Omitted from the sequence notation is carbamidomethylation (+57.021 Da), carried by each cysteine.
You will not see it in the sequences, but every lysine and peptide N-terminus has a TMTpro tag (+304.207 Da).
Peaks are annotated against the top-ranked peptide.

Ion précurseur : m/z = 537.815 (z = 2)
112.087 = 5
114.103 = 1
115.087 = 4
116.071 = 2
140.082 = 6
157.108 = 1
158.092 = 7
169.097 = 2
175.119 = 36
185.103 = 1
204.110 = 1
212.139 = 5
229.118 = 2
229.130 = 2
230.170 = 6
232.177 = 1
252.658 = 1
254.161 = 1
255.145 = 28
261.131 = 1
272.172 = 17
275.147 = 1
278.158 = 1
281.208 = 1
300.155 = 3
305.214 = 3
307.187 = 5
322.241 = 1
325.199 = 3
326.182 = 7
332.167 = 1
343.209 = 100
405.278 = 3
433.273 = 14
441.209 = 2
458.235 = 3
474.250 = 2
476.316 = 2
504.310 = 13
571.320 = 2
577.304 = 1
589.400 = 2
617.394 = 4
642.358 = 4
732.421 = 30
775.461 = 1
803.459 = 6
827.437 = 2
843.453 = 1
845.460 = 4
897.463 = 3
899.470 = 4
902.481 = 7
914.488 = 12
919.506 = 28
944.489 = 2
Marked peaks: 175.119 y1 | 272.172 y2 | 343.209 y3 | 458.235 y4 | 571.320 y5 | 642.358 y6 | 433.273 b1 | 504.310 b2 | 617.394 b3 | 732.421 b4 | 803.459 b5 | 157.108 y1-H2O | 158.092 y1-NH3 | 254.161 y2-H2O | 255.145 y2-NH3 | 325.199 y3-H2O | 326.182 y3-NH3 | 441.209 y4-NH3 | 405.278 a1 | 476.316 a2 | 589.400 a3 | 775.461 a5 | 169.097 internal-AP | 229.118 internal-LD | 300.155 internal-ALD | 112.087 imm R-NH3 | 305.214 cleaved tag
Proposed sequence: QALDAPR (0.99)
Intensity explained: 73%
Bonds covered: 6 of 6
Protein: Mitochondrial potassium channel ATP-binding subunit (ABCB8, Q9NUT2)
Position in protein: 710-716
Measured neutral mass: 1073.615 Da
Stretches of unproven order: none

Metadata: The sample comes from Homo sapiens. The sample: strain: HepaRG. Digested with trypsin.